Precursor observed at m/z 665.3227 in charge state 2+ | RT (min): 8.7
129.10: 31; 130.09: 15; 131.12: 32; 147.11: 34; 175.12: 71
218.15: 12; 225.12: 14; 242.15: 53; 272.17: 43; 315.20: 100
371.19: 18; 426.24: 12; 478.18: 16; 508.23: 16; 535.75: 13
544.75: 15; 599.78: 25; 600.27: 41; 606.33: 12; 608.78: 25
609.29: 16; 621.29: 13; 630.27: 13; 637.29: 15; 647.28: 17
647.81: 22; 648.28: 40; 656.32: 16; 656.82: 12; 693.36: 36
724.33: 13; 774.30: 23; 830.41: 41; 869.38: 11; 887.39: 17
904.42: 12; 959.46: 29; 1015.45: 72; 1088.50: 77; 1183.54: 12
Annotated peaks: y1 147.11 | y2 218.15 | y3 315.20 | y5 606.33 | y6 693.36 | y7 830.41 | y8 959.46 | y9 1088.50 | y9(2+) 544.75 | y10(2+) 608.78 | b2 242.15 | b3 371.19 | b5 637.29 | b6 724.33 | b7 887.39 | b8 1015.45 | b8(2+) 508.23 | b10 1183.54 | y1-H2O 129.10 | y1-NH3 130.09 | y4-NH3 426.24 | y9-H2O(2+) 535.75 | y10-H2O(2+) 599.78 | y10-NH3(2+) 600.27 | b2-NH3 225.12 | b7-H2O 869.38 | precursor-H2O(2+) 656.32 | precursor-NH3(2+) 656.82
Possible sequences:
1. LQEEHSYQPAK: 90%
PTMs: none
Source protein: DUF4332 domain-containing protein (Amuc_0292, B2UMS8)
Residues: 125-135
Observed mass: 1328.631 Da

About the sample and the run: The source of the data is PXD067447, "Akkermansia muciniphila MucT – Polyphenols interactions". Organism of origin: Akkermansia muciniphila ATCC BAA-835. Conditions of this sample: strain: MucT (ATCC BAA-835); material: cells; medium: basal medium; treatment: vehicle control; time: 12 h. The peptides result from digestion with trypsin. The instrument was Orbitrap Exploris 480, and the fragmentation method was HCD.